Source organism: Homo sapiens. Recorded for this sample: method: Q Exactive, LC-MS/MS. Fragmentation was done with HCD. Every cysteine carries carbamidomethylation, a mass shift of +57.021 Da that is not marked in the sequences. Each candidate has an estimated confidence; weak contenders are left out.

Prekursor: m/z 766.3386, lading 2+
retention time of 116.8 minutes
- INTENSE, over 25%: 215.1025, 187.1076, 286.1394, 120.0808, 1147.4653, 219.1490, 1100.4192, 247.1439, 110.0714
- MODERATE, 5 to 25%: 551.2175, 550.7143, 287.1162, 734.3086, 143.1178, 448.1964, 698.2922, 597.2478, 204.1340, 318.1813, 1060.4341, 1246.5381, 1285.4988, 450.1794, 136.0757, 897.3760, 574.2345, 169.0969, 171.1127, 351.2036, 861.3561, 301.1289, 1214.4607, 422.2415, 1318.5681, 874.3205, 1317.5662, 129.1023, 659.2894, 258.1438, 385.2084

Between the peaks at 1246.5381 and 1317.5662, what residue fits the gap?
Observed difference: 71.0281. Matching residue: alanine (A). Residue mass: 71.0371.

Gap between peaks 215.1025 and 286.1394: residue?
Here the gap is 71.0369, a match for alanine (A) with its residue mass of 71.0371.

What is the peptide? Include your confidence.
1. DVAVSYYHFYHM (very strong)

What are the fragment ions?
110.0714: immonium H | 120.0808: immonium F | 136.0757: immonium Y | 143.1178: int(VA-CO) | 171.1127: int(VA) | 187.1076: a2 | 215.1025: b2 | 258.1438: a3 | 286.1394: b3 | 287.1162: y2 | 301.1289: int(YH) | 385.2084: b4 | 448.1964: int(YHF) | 450.1794: y3 | 574.2345: y8^2 | 597.2478: y4 | 659.2894: y10^2 | 734.3086: y5 | 897.3760: y6 | 1060.4341: y7 | 1147.4653: y8 | 1246.5381: y9 | 1317.5662: y10 | 1318.5681: y10 iso1

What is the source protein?
Sulfotransferase 1A1 (SULT1A1, P50225), residues 134 to 145; it is shared, with other genes numbering 1.

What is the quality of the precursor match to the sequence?
Using the theoretical m/z of 766.3374, one obtains an error of +1.6 ppm.